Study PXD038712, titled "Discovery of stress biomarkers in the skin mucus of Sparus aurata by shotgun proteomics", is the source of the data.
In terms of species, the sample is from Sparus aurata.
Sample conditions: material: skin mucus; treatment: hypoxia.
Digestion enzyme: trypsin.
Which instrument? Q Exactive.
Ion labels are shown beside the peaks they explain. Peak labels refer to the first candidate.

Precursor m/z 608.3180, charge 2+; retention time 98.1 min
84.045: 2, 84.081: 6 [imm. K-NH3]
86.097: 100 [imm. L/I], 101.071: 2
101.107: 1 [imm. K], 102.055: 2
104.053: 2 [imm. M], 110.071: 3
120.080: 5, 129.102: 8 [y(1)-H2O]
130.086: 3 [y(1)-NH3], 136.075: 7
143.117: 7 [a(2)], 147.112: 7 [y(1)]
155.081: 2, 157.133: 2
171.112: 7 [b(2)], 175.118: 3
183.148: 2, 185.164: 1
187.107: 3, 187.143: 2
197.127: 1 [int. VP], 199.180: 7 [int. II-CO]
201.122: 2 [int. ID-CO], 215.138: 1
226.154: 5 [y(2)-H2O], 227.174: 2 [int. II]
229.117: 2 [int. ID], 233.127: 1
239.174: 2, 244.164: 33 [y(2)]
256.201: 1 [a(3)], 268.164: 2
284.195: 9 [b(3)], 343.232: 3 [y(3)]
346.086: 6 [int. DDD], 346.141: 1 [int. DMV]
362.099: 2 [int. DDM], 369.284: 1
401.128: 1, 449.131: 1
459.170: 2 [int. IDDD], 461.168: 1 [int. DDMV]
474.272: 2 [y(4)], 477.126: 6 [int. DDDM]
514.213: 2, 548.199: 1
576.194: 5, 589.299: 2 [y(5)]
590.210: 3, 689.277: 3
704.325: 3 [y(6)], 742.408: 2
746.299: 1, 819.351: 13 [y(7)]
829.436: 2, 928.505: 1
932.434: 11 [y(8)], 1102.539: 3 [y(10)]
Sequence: LGIIDDDMVPK
Reliability: 0.99
Modifications: none | Chemical formula: C53H90N12O18S | Monoisotopic mass: 1214.6217 Da | Precursor error: -0.2 ppm | Intensity explained: 80% | Source protein: Desmoplakin b (LOC115591463, A0A671W225) | Location: 4481-4491 | Taxon: Sparus aurata | Order not shown by the fragments: none